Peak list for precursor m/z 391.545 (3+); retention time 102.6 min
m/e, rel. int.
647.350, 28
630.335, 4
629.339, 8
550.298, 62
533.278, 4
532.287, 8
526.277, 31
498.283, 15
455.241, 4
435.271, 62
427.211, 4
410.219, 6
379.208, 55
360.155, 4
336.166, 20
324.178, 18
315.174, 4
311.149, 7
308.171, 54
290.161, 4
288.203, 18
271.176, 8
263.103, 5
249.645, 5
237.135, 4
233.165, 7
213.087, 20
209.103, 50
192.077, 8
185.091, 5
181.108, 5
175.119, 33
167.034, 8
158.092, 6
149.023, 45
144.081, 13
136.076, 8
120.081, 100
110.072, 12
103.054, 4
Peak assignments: 175.119 y1 +R, 288.203 y2 +L, 435.271 y3 +F, 550.298 y4 +D, 647.350 y5 +P, 324.178 y5++, 209.103 b2 +AH, 308.171 b3 +V, 379.208 b4 +A, 526.277 b5 +F, 158.092 y1-NH3, 271.176 y2-NH3, 532.287 y4-H2O, 629.339 y5-H2O, 315.174 y5-H2O++, 290.161 b3-H2O, 181.108 a2, 498.283 a5, 185.091 int(PD-CO), 213.087 int(PD), 237.135 int(HV), 263.103 int(DF), 360.155 int(FPD), 455.241 int(HVAF), 110.072 Imm-H, 120.081 Imm-F
Rank 1: AHVAFPDFLR
Certainty: 0.99
Mods: none; Molecular formula: C56H81N15O13; Theoretical neutral mass: 1171.6138 Da; Cleavages seen: 8 of 9; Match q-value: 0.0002; Neutral mass: 1171.613 Da

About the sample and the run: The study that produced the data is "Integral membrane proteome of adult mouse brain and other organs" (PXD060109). The sample is from Mus musculus. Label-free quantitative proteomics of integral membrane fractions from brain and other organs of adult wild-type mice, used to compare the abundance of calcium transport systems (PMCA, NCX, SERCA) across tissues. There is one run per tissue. Sample conditions: genotype: wild type; material: intestine; extract: integral membrane fraction (carbonate-extracted); time: adult. Proteolysis was carried out with trypsin.